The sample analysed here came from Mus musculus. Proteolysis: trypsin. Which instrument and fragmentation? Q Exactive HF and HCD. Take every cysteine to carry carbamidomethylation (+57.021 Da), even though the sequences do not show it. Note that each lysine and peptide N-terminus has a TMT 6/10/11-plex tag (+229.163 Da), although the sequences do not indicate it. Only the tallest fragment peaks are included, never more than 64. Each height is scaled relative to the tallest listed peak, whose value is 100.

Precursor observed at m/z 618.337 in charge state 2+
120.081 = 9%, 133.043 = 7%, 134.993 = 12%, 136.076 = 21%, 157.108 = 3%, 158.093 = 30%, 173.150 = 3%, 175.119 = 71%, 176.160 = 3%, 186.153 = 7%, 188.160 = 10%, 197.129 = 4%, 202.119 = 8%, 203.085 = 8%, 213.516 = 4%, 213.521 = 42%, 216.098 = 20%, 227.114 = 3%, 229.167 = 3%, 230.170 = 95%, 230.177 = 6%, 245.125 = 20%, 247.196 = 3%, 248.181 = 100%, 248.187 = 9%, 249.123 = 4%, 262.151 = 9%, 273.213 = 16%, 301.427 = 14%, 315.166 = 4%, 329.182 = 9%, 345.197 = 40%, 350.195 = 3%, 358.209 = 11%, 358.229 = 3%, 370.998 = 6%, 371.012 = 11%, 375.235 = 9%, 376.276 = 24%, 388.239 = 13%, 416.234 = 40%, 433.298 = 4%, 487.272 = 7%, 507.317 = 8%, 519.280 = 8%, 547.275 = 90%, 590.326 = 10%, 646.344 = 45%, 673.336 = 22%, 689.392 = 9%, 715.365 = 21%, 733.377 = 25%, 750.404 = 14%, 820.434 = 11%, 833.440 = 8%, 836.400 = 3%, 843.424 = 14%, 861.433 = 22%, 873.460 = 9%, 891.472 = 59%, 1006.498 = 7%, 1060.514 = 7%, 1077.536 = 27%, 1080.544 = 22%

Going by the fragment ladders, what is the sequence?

Precursor record: m/z 618.337 | charge 2+ | neutral mass 1234.659 Da.

y series, read from the C-terminus, starting from water plus a proton (19.018):
y1 175.119: +156.101 = R
y2 262.151: +87.032 = S
y3 375.235: +113.084 = L/I
y5 590.326: +215.091 = a gap (could be N + T, or Q + S, in either order)
y6 689.392: +99.066 = V
y7 820.434: +131.042 = M
y8 891.472: +71.038 = A
End of the y ladder to MH+: 344.19 = D with the terminal +229.16

b ions read from the N-terminal end; the starting point is a proton (1.007):
b1 345.197: +344.190 = D with the terminal +229.16
b2 416.234: +71.037 = A
b3 547.275: +131.041 = M
b4 646.344: +99.069 = V
b5 733.377: +87.033 = S
b6 861.433: +128.056 = Q
Spacing between the final b ion and MH+ minus water: 356.22 = residues not identified by this step

DAMVSQLSR, calculated mass 1234.654 Da, is the peptide that was matched. The steps do not tell L from I, so the letters chosen there are not shown by the ladders.

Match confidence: firm
Fragment ions: whole tag 230.17; b3 547.28; y1 175.12; y8 891.47; b4 646.34; b1 345.20; b2 416.23; y1-NH3 158.09; b5 733.38; b6 861.43; b5-H2O 715.37; y2-NH3 245.13; int. SQ 216.10; b6-H2O 843.42; a2 388.24; y3-NH3 358.21; y7 820.43; y5 590.33; y8-H2O 873.46; y3 375.24; y6 689.39; int. SQL 329.18; y2 262.15; int. AM 203.09; a3 519.28; a6 833.44; int. VSQ 315.17; y1-H2O 157.11